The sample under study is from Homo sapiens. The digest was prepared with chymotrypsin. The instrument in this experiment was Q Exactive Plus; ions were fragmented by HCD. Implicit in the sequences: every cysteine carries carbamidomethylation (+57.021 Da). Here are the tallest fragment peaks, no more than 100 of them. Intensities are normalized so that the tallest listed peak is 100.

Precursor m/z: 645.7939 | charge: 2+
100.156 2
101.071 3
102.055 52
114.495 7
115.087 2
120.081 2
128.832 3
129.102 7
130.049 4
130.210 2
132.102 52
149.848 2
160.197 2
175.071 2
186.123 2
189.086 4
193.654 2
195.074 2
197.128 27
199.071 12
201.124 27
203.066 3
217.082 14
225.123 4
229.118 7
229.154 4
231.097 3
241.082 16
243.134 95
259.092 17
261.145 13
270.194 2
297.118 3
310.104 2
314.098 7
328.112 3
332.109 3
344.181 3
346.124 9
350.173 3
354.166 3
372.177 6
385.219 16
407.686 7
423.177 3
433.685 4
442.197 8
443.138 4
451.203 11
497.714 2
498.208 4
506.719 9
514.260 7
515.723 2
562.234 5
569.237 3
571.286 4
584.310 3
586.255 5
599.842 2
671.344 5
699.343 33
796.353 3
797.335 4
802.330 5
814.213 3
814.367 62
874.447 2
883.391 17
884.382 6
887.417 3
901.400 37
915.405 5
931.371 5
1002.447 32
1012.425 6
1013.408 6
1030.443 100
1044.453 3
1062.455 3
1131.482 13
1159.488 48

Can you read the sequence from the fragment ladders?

Precursor (2+) at m/z 645.7939: neutral mass 1289.573 Da.

y series, C-terminal residue first, counted from water plus a proton (19.018):
y1 132.102: +113.084 = L/I
y2 261.145: +129.043 = E
y? 1062.455: +801.310 = residues left unassigned
Step from the final y ion to the whole peptide (MH+): 228.13 = tentatively D + L/I, or E + V, order unknown

b series, N-terminal residue first, counted from a proton (1.007):
b2 229.118: +228.111 = tentatively D + L/I, or E + V, or M + P, order unknown
b3 385.219: +156.101 = R
b4 514.260: +129.041 = E
b5 571.286: +57.026 = G
b6 699.343: +128.057 = Q
b7 814.367: +115.024 = D
b8 901.400: +87.033 = S
b9 1030.443: +129.043 = E
b10 1159.488: +129.045 = E
Taking water and the last b ion from MH+ leaves 113.08 = L/I

That gives <228.111>REGQDSEEL; these steps do not settle the rest. I and L are not distinguished.

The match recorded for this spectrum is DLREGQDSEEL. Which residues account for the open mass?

DL accounts for the 228.111 gap (calc. 228.111).
Peptide mass: 1289.574 Da (calculated).

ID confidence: secure
Fragment annotation:
y1 132.10
y2 261.15
y9 1062.46
b2 229.12
b3 385.22
b4 514.26
b5 571.29
b6 699.34
b6(2+) 350.17
b7 814.37
b7(2+) 407.69
b8 901.40
b8(2+) 451.20
b9 1030.44
b9(2+) 515.72
b10 1159.49
y2-H2O 243.13
y3-H2O 372.18
y9-H2O 1044.45
b7-H2O 796.35
b7-NH3 797.34
b8-H2O 883.39
b8-NH3 884.38
b8-H2O(2+) 442.20
b9-H2O 1012.43
b9-NH3 1013.41
b9-H2O(2+) 506.72
a2 201.12
a6 671.34
a9 1002.45
internal DS-CO 175.07
internal SE-CO 189.09
internal SE-H2O 199.07
internal DS 203.07
internal SE 217.08
internal EE-CO 231.10
internal EE-H2O 241.08
internal EE 259.09
internal LR 270.19
internal DSE-H2O 314.10
internal SEE-H2O 328.11
internal DSE 332.11
internal SEE 346.12
immonium Q 101.07
immonium E 102.06